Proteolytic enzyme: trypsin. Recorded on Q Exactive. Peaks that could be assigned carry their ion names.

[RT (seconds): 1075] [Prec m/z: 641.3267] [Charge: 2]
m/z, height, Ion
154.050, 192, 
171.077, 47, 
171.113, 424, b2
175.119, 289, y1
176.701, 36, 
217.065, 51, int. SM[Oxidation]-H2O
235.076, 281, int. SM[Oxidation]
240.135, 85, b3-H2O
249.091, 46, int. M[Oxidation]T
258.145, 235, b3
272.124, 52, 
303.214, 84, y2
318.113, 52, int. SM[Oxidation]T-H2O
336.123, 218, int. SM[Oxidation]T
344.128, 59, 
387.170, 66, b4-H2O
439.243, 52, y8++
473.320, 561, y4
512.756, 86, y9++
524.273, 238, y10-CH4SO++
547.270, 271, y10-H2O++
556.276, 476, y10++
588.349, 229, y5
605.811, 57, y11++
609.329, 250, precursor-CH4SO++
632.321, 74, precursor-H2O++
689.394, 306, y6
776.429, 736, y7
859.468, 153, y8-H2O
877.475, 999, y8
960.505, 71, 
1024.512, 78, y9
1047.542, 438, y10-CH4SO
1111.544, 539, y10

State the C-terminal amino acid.
Arginine, R.

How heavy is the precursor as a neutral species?
Applying (m/z − 1.00728) × 2 yields 1280.639 Da.

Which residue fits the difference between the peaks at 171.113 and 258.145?
A residue mass of 87.032, that of serine (S), matches the observed gap of 87.032.

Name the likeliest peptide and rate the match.
AVSM[Oxidation]TSTDGLKR (99%)

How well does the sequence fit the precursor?
Calc. m/z 641.3270, error -0.5 ppm.

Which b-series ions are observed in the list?
b2 and b3.